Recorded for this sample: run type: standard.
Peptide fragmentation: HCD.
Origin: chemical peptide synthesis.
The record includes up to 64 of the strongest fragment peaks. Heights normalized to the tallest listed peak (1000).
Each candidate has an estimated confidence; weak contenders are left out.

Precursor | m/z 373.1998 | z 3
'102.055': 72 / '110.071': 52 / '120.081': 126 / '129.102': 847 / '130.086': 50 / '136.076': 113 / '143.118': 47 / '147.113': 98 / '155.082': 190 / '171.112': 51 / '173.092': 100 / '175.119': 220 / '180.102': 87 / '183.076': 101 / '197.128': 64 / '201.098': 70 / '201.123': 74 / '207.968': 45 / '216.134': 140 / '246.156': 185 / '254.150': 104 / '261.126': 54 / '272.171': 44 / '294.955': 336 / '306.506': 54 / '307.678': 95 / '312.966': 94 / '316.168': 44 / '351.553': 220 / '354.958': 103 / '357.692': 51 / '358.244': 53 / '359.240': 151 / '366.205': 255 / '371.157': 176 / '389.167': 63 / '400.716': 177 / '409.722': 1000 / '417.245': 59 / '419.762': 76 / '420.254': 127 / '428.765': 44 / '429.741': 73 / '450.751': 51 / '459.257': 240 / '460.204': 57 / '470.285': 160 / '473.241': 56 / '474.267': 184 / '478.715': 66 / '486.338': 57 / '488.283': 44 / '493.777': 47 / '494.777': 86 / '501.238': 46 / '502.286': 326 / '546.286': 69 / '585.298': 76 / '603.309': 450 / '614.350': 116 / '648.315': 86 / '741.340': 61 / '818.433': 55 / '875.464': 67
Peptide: EAVSKEDLAR
Probability correct: 99%
Modifications: none; Error: +0.1 ppm; Cleavages seen: 9 of 9; Order not fixed by the main ion series: none
Identified fragments:
'102.055': 72 (a1) / '110.071': 52 (none) / '120.081': 126 (none) / '129.102': 847 (none) / '130.086': 50 (none) / '136.076': 113 (none) / '143.118': 47 (internal AV-CO) / '147.113': 98 (none) / '155.082': 190 (none) / '171.112': 51 (internal AV) / '173.092': 100 (a2) / '175.119': 220 (y1) / '180.102': 87 (none) / '183.076': 101 (b2-H2O) / '197.128': 64 (none) / '201.098': 70 (none) / '201.123': 74 (none) / '207.968': 45 (none) / '216.134': 140 (internal SK) / '246.156': 185 (y2) / '254.150': 104 (none) / '261.126': 54 (none) / '272.171': 44 (none) / '294.955': 336 (none) / '306.506': 54 (y8+++) / '307.678': 95 (none) / '312.966': 94 (none) / '316.168': 44 (none) / '351.553': 220 (none) / '354.958': 103 (none) / '357.692': 51 (y6-NH3++) / '358.244': 53 (none) / '359.240': 151 (y3) / '366.205': 255 (y6++) / '371.157': 176 (none) / '389.167': 63 (none) / '400.716': 177 (y7-H2O++) / '409.722': 1000 (y7++) / '417.245': 59 (none) / '419.762': 76 (none) / '420.254': 127 (none) / '428.765': 44 (none) / '429.741': 73 (none) / '450.751': 51 (none) / '459.257': 240 (y8++) / '460.204': 57 (internal SKED) / '470.285': 160 (none) / '473.241': 56 (none) / '474.267': 184 (y4) / '478.715': 66 (none) / '486.338': 57 (none) / '488.283': 44 (none) / '493.777': 47 (none) / '494.777': 86 (y9++) / '501.238': 46 (none) / '502.286': 326 (none) / '546.286': 69 (none) / '585.298': 76 (y5-H2O) / '603.309': 450 (y5) / '614.350': 116 (none) / '648.315': 86 (none) / '741.340': 61 (b7-H2O) / '818.433': 55 (y7) / '875.464': 67 (none)